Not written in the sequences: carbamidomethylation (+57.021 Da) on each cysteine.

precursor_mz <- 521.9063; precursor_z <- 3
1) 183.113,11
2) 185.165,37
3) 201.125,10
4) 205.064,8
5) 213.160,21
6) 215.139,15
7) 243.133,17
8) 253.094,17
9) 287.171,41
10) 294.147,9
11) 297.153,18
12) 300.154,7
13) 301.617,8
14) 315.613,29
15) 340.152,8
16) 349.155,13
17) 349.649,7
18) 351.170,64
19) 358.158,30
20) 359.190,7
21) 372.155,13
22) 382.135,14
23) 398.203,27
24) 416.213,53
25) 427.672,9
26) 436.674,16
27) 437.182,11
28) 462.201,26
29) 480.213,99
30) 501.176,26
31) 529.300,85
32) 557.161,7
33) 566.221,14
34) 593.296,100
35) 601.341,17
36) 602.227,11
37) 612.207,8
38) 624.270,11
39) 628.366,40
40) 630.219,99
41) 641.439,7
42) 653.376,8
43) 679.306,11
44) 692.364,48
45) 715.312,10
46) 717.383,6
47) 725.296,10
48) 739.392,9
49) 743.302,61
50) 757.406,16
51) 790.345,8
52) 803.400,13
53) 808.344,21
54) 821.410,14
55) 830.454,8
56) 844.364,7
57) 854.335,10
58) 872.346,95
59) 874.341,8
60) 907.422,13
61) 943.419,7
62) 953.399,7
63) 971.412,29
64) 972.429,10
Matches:
1. TM[+15.9949]HDELEVIEGM[+15.9949]K (prob. 0.99)
Modifications: oxidation on M2 and oxidation on M12 | Chemical formula: C64H106N16O25S2 | Precursor error: +0.9 ppm | Precursor neutral mass: 1562.697 Da | Stretches of unproven order: T1-D4, M12-K13
Peak labels: 294.147 y2, 351.170 y3, 480.213 y4, 593.296 y5, 297.153 y5++, 692.364 y6, 821.410 y7, 501.176 b4, 630.219 b5, 315.613 b5++, 743.302 b6, 372.155 b6++, 872.346 b7, 436.674 b7++, 971.412 b8, 287.171 y3-CH4SO, 416.213 y4-CH4SO, 462.201 y4-H2O, 529.300 y5-CH4SO, 628.366 y6-CH4SO, 757.406 y7-CH4SO, 803.400 y7-H2O, 566.221 b5-CH4SO, 612.207 b5-H2O, 679.306 b6-CH4SO, 725.296 b6-H2O, 808.344 b7-CH4SO, 854.335 b7-H2O, 427.672 b7-H2O++, 953.399 b8-H2O, 358.158 a3, 602.227 a5, 715.312 a6, 943.419 a8, 185.165 int VI-CO, 205.064 int GM[+15.9949], 213.160 int VI, 215.139 int EL-CO, 243.133 int EL, 253.094 int HD, 300.154 int IEG, 382.135 int HDE

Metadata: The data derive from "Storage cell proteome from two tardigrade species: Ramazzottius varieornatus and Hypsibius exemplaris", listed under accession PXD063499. Species in the dataset: Ramazzottius varieornatus and Hypsibius exemplaris. Storage cells from 100 starved adults per replicate isolated in HBSS, filtered (35 µm), processed with iST kit (lysis, trypsin digestion); nanoLC C18 120 min gradient, Orbitrap Exploris 480 with FAIMS (CV -45/-60), DDA HCD. Sample conditions: material: storage cells; treatment: starved 48 h. Protein digestion was performed with trypsin. These are HCD spectra acquired on Orbitrap Exploris 480.